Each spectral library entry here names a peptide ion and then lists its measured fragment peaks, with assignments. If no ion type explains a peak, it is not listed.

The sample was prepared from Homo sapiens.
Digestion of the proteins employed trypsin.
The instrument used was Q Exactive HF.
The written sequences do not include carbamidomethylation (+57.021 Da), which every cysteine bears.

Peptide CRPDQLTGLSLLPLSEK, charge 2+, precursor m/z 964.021
147.11 13 y1
183.15 8 LP-CO internal
211.14 11 LP internal
258.14 7 y2-H2O
276.16 7 y2
298.18 9 PLS internal
300.11 7 b2-NH3
317.14 6 b2
363.19 34 y3
427.22 9 PLSE internal
529.22 27 b4
555.32 9 y5-H2O
555.77 11 b10-H2O++
564.77 6 b10++
573.32 100 y5
686.41 11 y6
770.36 6 b6
886.51 7 y8
955.01 6 p-H2O++
1041.51 9 b9
1110.53 9 b10-H2O
1128.54 11 b10
1241.63 31 b11
1326.72 36 a12
1354.71 83 b12
1564.86 12 b14
Match confidence: 0.99

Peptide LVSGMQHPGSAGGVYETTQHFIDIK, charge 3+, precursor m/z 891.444
147.11 47 y1
185.16 89 a2
213.16 28 b2
235.12 11 HP internal
260.20 100 y2
285.13 10 HF internal
293.11 11 YE internal
375.22 17 y3
488.30 13 y4
616.31 11 b6
635.37 23 y5
725.38 24 a7
753.36 44 b7
772.43 32 y6
1001.53 19 y8
1020.48 10 y19-NH3++
1102.59 25 y9
1179.56 27 b13
1207.06 11 b23++
1230.57 15 y23++
1231.61 31 y10
1278.62 33 b14
1394.69 25 y11
Match confidence: 0.99

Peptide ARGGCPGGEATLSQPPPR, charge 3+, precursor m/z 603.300
175.12 48 y1
212.10 76 PGG internal
369.22 16 y3
466.28 100 y4
502.22 20 b5
681.37 57 y6
713.31 17 b8
842.36 28 b9
895.49 19 y8
996.42 21 b11-H2O
Match confidence: 0.99

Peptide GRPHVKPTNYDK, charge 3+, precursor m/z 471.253
147.11 30 y1
197.10 32 b2-NH3
214.13 27 b2
224.63 8 b4++
262.14 12 y2
313.15 12 PTN internal
420.24 23 a4
448.24 97 b4
519.32 100 a5
547.31 54 b5
591.24 30 PTNYD internal
640.29 26 y5
675.40 30 b6
719.34 10 y6-H2O
737.35 86 y6
Match confidence: 0.99